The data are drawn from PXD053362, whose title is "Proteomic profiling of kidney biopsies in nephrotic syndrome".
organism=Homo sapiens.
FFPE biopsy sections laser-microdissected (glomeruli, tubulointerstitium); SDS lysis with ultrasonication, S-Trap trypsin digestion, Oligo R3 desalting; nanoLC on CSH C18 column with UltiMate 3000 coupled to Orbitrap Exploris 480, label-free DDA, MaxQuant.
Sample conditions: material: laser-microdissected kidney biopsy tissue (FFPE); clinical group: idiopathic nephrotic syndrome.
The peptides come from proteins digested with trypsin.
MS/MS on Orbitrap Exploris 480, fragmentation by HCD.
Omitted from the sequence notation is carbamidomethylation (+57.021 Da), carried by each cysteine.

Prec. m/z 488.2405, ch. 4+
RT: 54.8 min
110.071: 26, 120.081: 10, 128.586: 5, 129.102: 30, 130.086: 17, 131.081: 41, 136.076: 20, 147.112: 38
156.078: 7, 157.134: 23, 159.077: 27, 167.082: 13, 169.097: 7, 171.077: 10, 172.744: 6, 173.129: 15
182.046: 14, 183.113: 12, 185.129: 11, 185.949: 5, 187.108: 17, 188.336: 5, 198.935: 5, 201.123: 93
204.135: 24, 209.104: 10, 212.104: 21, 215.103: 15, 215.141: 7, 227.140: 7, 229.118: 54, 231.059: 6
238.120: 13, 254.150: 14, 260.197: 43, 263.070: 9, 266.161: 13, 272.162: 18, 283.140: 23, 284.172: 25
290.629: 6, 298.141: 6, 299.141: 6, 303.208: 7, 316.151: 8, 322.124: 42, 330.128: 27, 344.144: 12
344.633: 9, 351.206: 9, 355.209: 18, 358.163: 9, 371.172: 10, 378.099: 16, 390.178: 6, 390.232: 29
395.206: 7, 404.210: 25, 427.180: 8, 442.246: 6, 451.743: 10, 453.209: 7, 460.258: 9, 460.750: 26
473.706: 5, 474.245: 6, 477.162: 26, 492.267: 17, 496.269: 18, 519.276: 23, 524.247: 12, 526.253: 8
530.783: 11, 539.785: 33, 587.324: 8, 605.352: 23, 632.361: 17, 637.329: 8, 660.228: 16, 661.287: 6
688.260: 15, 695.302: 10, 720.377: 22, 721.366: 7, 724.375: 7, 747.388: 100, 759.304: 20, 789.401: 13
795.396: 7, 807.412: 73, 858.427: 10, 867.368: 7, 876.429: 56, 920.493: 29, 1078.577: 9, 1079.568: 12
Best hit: VDDM(+15.99)PNALSALSDLHAHK [fairly high, 90%]; VDDMP(+15.99)NALSALSDLHAHK [very low, 10%]
PTMs: oxidation on M4
Formula: C82H132N24O29S
Intensity explained: 42%
Species: Homo sapiens
Observed mass: 1948.933 Da
Order taken from the database: V1-D2, P5-N6
Fragment ions for the first candidate: {"imm(H)": 110.071, "y1-H2O": 129.102, "y1-NH3": 130.086, "y1": 147.112, "a2": 187.108, "b2": 215.103, "y4-NH3++": 238.120, "internal ALS-H2O": 254.150, "y2-H2O": 266.161, "internal ALS": 272.162, "internal PNA": 283.140, "y2": 284.172, "internal LSD-H2O": 298.141, "internal LSD": 316.151, "b3": 330.128, "y3": 355.209, "internal DDM(+15.99)": 378.099, "y7-H2O++": 395.206, "y7++": 404.210, "y8-H2O++": 451.743, "internal SDLH": 453.209, "y8++": 460.750, "b4": 477.162, "y4": 492.267, "y9++": 496.269, "y10-H2O++": 530.783, "y10++": 539.785, "y11-H2O++": 587.324, "y5": 605.352, "b6": 688.260, "b7-CH4SO": 695.302, "y6": 720.377, "b7": 759.304, "y7-H2O": 789.401, "y7": 807.412, "y8": 920.493, "y10": 1078.577}